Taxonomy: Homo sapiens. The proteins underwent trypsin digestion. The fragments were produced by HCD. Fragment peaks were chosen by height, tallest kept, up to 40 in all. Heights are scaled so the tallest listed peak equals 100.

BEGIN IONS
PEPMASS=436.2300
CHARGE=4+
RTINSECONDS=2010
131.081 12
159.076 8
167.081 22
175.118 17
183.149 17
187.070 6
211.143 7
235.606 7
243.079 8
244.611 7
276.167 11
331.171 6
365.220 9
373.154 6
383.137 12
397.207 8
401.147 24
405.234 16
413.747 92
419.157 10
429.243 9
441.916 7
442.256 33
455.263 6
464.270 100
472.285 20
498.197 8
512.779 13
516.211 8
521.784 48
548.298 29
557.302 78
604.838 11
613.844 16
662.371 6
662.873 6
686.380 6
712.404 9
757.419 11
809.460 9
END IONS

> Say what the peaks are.
| m/z | ion |
|---|---|
| 175.118 | y1 |
| 276.167 | y2 |
| 472.285 | y4 |
| 365.220 | y6(2+) |
| 413.747 | y7(2+) |
| 464.270 | y8(2+) |
| 521.784 | y9(2+) |
| 557.302 | y10(2+) |
| 613.844 | y11(2+) |
| 662.371 | y12(2+) |
| 441.916 | y12(3+) |
| 419.157 | b4 |
| 516.211 | b5 |
| 455.263 | y4-17 |
| 712.404 | y6-17 |
| 809.460 | y7-17 |
| 405.234 | y7-17(2+) |
| 512.779 | y9-18(2+) |
| 548.298 | y10-18(2+) |
| 604.838 | y11-18(2+) |
| 243.079 | b2-18 |
| 401.147 | b4-18 |
| 498.197 | b5-18 |
| 131.081 | GT-28 internal |
| 159.076 | GT internal |
| 183.149 | PL-28 internal |
| 187.070 | AD internal |
| 211.143 | PL internal |
| 397.207 | PLAD internal |
| 662.873 | y12(2+) 13C |

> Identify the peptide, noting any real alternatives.
EMGTPLADTPTRPVTR 0.90

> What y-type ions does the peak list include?
y1, y2, y4, y6, y7, y8, y9, y10, y11 and y12.

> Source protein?
Dihydropyrimidinase-related protein 5 (DPYSL5, Q9BPU6), residues 506 to 521.

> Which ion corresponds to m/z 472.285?
m/z 472.285: y4, the last 4 residues (PVTR), charge 1+.

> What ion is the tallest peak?
m/z 464.270 is y8(2+): the last 8 residues (TPTRPVTR), charge 2+.